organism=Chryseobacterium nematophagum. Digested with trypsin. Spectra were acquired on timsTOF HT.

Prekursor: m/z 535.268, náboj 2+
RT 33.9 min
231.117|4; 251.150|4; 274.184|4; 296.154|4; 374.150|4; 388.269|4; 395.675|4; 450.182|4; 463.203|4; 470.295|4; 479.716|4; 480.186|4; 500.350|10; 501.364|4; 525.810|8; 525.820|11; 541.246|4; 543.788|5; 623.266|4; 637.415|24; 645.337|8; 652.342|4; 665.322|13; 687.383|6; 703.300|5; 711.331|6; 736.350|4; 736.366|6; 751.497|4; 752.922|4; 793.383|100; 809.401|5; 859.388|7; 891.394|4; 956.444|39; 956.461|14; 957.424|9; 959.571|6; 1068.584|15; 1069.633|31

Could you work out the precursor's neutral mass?
Multiplying (m/z − 1.00728) by 2 gives a neutral mass of 1068.521 Da.

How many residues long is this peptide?
It contains 9 residues.

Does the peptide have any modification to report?
Modifications to report: none.

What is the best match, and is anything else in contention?
- IYGAEFDVR 0.99

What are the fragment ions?
274.184 = y(2) | 665.322 = y(5) | 736.366 = y(6) | 793.383 = y(7) | 956.444 = y(8)

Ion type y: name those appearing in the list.
y2, y5, y6, y7 and y8.

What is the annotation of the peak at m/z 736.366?
The signal at m/z 736.366 is annotated y(6): the last 6 residues (AEFDVR), charge 1+.

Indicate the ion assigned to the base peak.
The peak at m/z 793.383 is y(7): the last 7 residues (GAEFDVR), charge 1+.